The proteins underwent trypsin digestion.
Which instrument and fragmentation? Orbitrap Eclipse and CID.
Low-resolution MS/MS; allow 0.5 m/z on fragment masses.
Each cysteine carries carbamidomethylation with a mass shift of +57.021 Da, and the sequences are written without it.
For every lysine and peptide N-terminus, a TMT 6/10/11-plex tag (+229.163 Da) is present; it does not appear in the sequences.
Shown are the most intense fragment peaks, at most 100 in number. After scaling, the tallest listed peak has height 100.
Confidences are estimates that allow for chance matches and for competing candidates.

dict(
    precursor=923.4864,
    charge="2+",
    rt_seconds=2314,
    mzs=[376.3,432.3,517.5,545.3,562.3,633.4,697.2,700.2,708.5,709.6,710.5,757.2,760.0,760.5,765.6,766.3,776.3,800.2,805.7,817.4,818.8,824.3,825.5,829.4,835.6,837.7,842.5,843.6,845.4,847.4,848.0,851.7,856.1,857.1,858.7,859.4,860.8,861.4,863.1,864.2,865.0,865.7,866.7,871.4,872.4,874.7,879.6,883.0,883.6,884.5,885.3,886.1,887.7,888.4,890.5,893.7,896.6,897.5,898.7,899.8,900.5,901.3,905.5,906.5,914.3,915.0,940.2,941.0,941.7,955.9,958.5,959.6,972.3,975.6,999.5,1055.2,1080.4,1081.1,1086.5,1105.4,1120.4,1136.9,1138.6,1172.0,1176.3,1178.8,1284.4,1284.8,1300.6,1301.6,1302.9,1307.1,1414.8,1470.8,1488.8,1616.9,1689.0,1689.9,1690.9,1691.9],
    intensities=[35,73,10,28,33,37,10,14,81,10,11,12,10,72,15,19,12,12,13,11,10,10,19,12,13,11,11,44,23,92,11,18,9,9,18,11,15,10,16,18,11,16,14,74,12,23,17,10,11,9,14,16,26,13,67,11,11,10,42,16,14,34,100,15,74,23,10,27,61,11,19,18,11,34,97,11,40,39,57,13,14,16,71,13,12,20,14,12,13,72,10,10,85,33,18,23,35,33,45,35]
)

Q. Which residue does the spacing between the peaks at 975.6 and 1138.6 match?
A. The observed gap, 163.0, agrees with the residue mass of tyrosine (Y), 163.1.

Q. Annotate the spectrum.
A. y1 at 376.3; y3 at 562.3; y5 at 760.5; y6 at 847.4; y7 at 975.6; y8 at 1138.6; y9 at 1301.6; y10 at 1414.8; y11++ at 765.6; b2 at 432.3; b3 at 545.3; b4 at 708.5; b5 at 871.4; b6 at 999.5; b7 at 1086.5; b11 at 1470.8; y7-NH3 at 958.5; p-H2O++ at 914.3; b4 M+1 at 709.6; b5 M+1 at 872.4

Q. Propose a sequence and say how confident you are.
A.
  SDIYYQSPTGEK | 99%

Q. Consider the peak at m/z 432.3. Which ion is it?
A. The annotation at m/z 432.3 is b2, which stands for the first 2 residues (SD), charge 1+.

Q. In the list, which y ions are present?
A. y1, y3, y5, y6, y7, y8, y9, y10 and y11.

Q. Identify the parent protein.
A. Methyl-CpG-binding domain protein 1 (Mbd1, Q9Z2E2), residues 31 to 42.